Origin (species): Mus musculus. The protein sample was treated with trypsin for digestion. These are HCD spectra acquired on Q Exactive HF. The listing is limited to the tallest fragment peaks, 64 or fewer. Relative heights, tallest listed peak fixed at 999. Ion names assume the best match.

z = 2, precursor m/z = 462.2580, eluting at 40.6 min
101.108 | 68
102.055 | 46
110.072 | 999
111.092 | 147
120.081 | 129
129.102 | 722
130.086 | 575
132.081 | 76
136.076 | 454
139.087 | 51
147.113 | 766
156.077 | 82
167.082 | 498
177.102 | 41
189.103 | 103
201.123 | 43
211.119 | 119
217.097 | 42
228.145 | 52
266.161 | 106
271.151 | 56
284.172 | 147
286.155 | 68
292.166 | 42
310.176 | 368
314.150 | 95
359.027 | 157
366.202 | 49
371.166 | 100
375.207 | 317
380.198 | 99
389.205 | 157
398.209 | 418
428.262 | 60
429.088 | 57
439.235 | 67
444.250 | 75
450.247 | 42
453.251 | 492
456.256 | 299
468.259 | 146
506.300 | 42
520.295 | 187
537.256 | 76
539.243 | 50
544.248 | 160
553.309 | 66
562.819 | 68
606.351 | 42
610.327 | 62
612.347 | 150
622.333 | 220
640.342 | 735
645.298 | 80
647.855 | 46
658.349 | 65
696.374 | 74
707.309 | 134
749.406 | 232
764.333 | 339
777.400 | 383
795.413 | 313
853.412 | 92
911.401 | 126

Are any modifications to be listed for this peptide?
None to report.

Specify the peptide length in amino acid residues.
Residue count: 8.

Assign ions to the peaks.
147.113 y1 | 284.172 y2 | 468.259 y4 | 696.374 y6 | 228.145 b2 | 456.256 b4 | 553.309 b5 | 640.342 b6 | 777.400 b7 | 389.205 b7++ | 129.102 y1-H2O | 130.086 y1-NH3 | 266.161 y2-H2O | 450.247 y4-H2O | 211.119 b2-NH3 | 439.235 b4-NH3 | 622.333 b6-H2O | 380.198 b7-H2O++ | 428.262 a4 | 612.347 a6 | 749.406 a7 | 453.251 precursor-H2O++ | 101.108 Imm-K | 102.055 Imm-E | 110.072 Imm-H

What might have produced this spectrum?
ARVEPSHK
Posterior probability: 0.98

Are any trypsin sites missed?
Yes: after R2 (1 in all).

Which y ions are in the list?
y1, y2, y4 and y6.

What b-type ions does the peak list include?
b2, b4, b5, b6 and b7.

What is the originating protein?
Sarcoplasmic/endoplasmic reticulum calcium ATPase 1 (Atp2a1, Q8R429), residues 677 to 684 (not unique: other genes encoding it, 1).